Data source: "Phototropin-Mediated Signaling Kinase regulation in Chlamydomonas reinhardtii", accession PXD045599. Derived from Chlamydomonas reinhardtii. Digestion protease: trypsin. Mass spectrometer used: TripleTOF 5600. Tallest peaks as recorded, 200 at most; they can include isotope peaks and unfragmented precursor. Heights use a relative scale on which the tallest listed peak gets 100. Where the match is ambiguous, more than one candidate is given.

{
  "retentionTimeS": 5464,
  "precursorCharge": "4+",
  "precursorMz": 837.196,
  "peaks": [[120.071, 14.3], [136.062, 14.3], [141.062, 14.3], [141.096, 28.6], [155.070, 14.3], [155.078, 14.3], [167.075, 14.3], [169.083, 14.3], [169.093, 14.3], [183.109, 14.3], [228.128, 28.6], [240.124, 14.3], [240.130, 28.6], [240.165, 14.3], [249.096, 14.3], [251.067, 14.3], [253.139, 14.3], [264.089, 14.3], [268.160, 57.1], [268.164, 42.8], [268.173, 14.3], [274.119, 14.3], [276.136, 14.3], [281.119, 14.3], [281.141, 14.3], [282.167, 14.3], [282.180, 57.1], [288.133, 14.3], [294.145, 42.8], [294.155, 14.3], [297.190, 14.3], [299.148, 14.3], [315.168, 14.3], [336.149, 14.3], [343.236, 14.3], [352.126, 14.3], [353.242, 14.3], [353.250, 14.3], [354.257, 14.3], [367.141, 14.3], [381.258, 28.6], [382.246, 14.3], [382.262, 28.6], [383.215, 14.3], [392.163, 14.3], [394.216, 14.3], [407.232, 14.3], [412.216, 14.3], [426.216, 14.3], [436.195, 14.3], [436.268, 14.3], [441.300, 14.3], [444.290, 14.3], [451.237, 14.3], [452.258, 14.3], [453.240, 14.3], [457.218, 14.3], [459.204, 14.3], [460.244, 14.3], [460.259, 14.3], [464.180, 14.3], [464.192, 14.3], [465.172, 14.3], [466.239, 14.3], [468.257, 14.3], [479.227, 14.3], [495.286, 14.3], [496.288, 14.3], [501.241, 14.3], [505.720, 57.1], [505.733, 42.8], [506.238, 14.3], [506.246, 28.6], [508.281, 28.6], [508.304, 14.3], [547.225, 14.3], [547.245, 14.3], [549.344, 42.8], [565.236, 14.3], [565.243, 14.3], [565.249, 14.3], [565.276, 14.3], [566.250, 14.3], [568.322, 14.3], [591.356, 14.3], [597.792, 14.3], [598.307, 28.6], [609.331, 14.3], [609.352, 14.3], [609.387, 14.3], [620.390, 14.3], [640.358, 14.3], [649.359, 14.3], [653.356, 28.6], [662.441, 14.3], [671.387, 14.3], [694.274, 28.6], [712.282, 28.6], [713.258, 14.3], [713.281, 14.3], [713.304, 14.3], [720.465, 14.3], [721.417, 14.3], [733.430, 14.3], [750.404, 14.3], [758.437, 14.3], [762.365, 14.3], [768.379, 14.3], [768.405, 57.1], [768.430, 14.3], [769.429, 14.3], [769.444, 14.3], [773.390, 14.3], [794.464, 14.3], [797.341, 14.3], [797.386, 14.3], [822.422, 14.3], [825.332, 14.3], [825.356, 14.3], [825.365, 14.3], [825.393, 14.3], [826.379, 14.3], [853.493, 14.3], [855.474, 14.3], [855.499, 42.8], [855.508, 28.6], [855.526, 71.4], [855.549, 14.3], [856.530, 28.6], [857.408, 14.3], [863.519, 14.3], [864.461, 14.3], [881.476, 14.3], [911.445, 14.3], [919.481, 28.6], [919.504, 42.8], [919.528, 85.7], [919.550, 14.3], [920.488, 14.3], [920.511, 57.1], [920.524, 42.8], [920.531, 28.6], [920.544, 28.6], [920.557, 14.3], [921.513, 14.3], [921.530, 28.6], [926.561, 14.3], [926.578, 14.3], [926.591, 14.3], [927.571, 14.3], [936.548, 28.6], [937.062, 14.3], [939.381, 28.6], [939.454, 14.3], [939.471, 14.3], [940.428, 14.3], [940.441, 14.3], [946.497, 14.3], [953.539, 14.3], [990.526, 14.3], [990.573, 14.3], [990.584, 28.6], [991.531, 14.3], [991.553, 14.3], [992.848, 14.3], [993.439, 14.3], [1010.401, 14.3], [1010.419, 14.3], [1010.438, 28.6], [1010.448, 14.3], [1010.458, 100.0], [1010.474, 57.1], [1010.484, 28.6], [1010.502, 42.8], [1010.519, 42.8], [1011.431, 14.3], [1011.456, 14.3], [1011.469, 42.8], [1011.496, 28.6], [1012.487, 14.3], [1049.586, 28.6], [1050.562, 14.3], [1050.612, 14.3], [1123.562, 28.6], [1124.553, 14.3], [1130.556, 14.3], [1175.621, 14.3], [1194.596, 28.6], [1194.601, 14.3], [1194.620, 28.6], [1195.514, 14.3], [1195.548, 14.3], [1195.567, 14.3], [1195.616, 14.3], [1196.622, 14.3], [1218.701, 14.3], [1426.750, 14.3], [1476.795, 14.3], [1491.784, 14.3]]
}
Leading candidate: [-17.0265]-QHSQTM[+15.9949]INALAPALPGLIGGSADLAPSNLTLM[+15.9949]K, highly likely, 90%
PTMs: cyclisation to pyroglutamate on the N-terminus, oxidation on M6 and oxidation on M32
Formula: C145H241N39O47S2
Monoisotopic mass: 3344.7108 Da
Matched intensity: 14%
Bonds covered: 14 of 32
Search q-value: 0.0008
Organism: Chlamydomonas reinhardtii
Peak identities: {"249.10": "b2", "274.12": "b5-H2O++", "276.14": "y2-H2O", "294.15": "y2", "407.23": "y3", "436.20": "a4", "451.24": "y8-H2O++", "460.24": "y8++", "464.19": "b4", "505.72": "b9++", "508.28": "y4", "547.23": "b5-H2O", "565.24": "b5", "597.79": "b11++", "694.27": "b6-H2O", "712.28": "b6", "713.28": "b6 iso1", "758.44": "y7-CH4SO", "822.42": "y7", "825.36": "b7", "919.48": "y8", "939.38": "b8", "990.53": "y9", "991.53": "y9 iso1", "1010.44": "b9", "1130.56": "b11-CH4SO", "1426.75": "y15-CH4SO"}